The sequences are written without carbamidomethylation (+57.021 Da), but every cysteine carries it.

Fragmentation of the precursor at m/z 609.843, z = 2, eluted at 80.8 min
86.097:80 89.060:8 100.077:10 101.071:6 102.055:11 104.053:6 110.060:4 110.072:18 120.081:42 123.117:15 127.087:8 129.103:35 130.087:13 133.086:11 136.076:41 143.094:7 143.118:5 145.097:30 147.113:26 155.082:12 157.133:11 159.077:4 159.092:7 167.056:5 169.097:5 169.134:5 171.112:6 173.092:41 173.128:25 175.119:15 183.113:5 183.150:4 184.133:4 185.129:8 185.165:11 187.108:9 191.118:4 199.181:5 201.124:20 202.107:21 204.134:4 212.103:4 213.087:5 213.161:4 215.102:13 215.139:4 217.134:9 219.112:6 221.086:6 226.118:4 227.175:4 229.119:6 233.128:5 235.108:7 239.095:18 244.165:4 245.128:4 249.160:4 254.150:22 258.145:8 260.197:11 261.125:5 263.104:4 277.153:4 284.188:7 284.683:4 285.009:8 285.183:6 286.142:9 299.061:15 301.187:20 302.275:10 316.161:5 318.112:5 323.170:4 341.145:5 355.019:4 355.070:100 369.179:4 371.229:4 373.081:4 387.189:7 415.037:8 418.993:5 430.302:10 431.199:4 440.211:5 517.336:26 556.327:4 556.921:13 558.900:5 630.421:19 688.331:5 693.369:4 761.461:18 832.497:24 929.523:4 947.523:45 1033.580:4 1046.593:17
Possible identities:
1. ATVDAMISGLLK (99%)
PTMs: none | Chemical formula: C53H95N13O17S | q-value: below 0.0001 | Protein: Uncharacterized protein (Esi_0245_0008, D7FT52) | Protein's organism: Ectocarpus siliculosus | Measured neutral mass: 1217.671 Da | Stretches of unproven order: A1-T2, G9-L10
Assignments: 86.10 (immonium L/I), 947.52 (y9), 173.09 (b2), 129.10 (y1-18), 145.10 (a2), 147.11 (y1), 517.34 (y5), 832.50 (y8), 254.15 (b3-18), 630.42 (y6), 761.46 (y7), 1046.59 (y10), 130.09 (y1-17), 155.08 (b2-18), 260.20 (y2), 430.30 (y4), 286.14 (internal VDA), 258.15 (internal ISG), 387.19 (b4), 104.05 (immonium M), 318.11 (internal DAM), 440.21 (b5-18), 371.23 (internal ISGL), 431.20 (internal DAMI), 929.52 (y9-18), 369.18 (b4-18), 244.17 (a3)

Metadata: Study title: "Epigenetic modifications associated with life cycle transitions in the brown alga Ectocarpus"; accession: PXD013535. The sample analysed here came from Ectocarpus siliculosus. The sample: strain: Ec32; material: histones from isolated nuclei; extract: acid-extracted histones, SDS-PAGE gel band, protease digest. Digestion enzyme: trypsin. Tandem mass spectra were obtained on Q Exactive HF-X by means of HCD fragmentation.